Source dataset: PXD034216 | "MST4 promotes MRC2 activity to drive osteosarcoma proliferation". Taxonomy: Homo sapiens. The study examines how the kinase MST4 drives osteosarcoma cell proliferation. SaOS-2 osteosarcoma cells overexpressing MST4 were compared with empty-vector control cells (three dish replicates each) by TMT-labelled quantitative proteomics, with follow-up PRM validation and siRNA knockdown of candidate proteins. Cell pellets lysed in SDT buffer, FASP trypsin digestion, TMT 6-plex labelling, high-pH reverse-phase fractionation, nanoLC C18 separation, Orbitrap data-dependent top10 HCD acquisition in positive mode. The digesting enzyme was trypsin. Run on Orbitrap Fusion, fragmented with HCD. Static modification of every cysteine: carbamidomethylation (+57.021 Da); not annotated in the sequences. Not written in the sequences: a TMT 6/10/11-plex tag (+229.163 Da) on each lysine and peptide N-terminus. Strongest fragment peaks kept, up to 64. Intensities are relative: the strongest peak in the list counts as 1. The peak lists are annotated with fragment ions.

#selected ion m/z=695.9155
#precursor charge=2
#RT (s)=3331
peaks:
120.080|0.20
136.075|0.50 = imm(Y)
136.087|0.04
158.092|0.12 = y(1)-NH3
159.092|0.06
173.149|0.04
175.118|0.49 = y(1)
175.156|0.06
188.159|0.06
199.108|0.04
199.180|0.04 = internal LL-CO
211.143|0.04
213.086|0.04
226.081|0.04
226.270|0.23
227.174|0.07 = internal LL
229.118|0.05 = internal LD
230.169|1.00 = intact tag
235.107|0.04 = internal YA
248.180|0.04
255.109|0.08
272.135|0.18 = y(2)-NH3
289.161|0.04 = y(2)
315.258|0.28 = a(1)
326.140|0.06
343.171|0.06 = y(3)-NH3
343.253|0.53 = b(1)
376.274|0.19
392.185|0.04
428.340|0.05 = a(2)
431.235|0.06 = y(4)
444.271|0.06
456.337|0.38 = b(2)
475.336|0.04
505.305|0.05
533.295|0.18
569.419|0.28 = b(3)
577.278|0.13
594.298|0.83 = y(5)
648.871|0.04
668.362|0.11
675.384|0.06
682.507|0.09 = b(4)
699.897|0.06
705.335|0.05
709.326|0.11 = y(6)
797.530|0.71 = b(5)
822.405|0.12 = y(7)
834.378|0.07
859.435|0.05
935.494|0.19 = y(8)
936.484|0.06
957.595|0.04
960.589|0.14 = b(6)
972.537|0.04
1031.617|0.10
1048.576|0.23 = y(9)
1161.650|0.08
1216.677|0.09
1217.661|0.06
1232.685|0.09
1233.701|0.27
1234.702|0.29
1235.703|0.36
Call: LLLLDYAANR (near certain, 99%)
Mods: only the fixed ones
Theoretical neutral mass: 1389.8183 Da
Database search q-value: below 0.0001
Protein: Plexin-A1 (PLXNA1, Q9UIW2)
Protein positions: 117-126